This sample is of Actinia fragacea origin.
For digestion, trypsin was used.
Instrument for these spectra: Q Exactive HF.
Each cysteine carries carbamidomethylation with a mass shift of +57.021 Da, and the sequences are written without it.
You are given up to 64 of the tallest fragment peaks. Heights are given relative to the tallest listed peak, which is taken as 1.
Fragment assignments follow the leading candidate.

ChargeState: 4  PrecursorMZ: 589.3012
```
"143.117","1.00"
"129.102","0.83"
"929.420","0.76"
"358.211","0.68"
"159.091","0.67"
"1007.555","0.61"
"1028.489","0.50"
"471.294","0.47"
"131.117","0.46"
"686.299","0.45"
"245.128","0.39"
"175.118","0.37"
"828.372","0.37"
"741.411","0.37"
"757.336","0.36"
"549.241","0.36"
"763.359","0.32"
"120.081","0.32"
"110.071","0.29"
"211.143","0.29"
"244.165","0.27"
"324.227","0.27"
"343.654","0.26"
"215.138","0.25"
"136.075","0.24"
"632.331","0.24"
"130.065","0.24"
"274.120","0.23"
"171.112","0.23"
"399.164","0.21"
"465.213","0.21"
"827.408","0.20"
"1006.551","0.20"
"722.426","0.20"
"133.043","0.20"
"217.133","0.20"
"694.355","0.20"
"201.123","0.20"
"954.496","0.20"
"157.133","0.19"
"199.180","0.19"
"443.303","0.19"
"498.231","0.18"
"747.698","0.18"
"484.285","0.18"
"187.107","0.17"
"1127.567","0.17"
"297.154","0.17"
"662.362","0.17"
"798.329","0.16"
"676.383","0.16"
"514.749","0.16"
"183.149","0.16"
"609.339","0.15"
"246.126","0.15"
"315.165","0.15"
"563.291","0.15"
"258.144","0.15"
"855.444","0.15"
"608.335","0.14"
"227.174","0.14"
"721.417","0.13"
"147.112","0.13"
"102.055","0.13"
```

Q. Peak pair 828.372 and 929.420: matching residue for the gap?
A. The gap comes to 101.048. The residue that fits is threonine (T), residue mass 101.048.

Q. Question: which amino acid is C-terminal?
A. Residue: arginine (R).

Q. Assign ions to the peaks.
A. 175.118 (y1 +R), 549.241 (y4 +CVD), 686.299 (y5 +H), 343.654 (y5++), 757.336 (y6 +A), 828.372 (y7 +A), 929.420 (y8 +T), 465.213 (y8++), 1028.489 (y9 +V), 514.749 (y9++), 763.359 (y13++), 827.408 (y14++ +K), 694.355 (y19+++), 747.698 (y20+++ +C), 274.120 (b2 +IC), 246.126 (a2), 258.144 (int GSL), 315.165 (int GGSL), 399.164 (int PDW), 498.231 (int PDWV), 110.071 (Imm-H), 133.043 (Imm-C(cam)), 159.091 (Imm-W)

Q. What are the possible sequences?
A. ICGGSLIKPDWVVTAAHCVDR
Est. probability: 99%
Alternative assignments: none

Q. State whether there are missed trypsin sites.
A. None were missed.

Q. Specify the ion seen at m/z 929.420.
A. The peak at m/z 929.420 comes from y8, that is, the last 8 residues (TAAHCVDR), charge 1+.

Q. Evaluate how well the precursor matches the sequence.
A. Referenced to the computed m/z of 589.2991, the error is +3.6 ppm.